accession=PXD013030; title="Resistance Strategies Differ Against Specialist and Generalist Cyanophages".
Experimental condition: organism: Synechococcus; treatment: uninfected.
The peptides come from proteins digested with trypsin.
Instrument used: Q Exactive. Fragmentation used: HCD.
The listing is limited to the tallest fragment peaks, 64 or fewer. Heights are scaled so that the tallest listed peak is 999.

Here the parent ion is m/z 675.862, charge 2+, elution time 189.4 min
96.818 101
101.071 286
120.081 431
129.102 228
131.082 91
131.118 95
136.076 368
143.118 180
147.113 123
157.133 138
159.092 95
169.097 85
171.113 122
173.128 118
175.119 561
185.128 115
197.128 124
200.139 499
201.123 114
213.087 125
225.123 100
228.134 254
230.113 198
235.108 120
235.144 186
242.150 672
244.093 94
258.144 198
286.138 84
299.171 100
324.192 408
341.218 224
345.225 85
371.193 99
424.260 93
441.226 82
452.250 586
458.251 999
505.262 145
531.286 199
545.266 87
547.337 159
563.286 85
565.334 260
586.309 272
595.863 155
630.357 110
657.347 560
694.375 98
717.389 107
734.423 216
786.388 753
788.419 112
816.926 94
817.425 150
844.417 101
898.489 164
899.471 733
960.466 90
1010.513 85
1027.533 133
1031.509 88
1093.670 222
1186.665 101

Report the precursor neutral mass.
1349.709 Da [(m/z − 1.00728) × 2].

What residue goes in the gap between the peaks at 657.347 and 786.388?
The peaks are 129.041 apart, matching glutamate (E) with residue mass 129.043.

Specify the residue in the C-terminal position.
R = arginine.

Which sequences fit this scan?
[-17.0265]-QVLQLEAQPWR, secure

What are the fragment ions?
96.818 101 none
101.071 286 immonium Q
120.081 431 none
129.102 228 none
131.082 91 none
131.118 95 none
136.076 368 none
143.118 180 none
147.113 123 none
157.133 138 none
159.092 95 immonium W
169.097 85 none
171.113 122 none
173.128 118 none
175.119 561 y(1)
185.128 115 none
197.128 124 none
200.139 499 none
201.123 114 none
213.087 125 none
225.123 100 none
228.134 254 none
230.113 198 none
235.108 120 none
235.144 186 none
242.150 672 internal LQ
244.093 94 none
258.144 198 none
286.138 84 none
299.171 100 none
324.192 408 b(3)
341.218 224 internal VLQ
345.225 85 none
371.193 99 internal QLE
424.260 93 none
441.226 82 y(3)-NH3
452.250 586 b(4)
458.251 999 y(3)
505.262 145 y(8)-H2O²⁺
531.286 199 none
545.266 87 none
547.337 159 none
563.286 85 none
565.334 260 b(5)
586.309 272 y(4)
595.863 155 none
630.357 110 none
657.347 560 y(5)
694.375 98 b(6)
717.389 107 none
734.423 216 none
786.388 753 y(6)
788.419 112 none
816.926 94 none
817.425 150 none
844.417 101 none
898.489 164 none
899.471 733 y(7)
960.466 90 none
1010.513 85 y(8)-NH3
1027.533 133 y(8)
1031.509 88 none
1093.670 222 none
1186.665 101 none

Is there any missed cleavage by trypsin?
No, none.

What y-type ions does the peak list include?
y1, y3, y4, y5, y6, y7 and y8.

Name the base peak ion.
The ion y(3) gives the peak at m/z 458.251; it corresponds to the last 3 residues (PWR), charge 1+.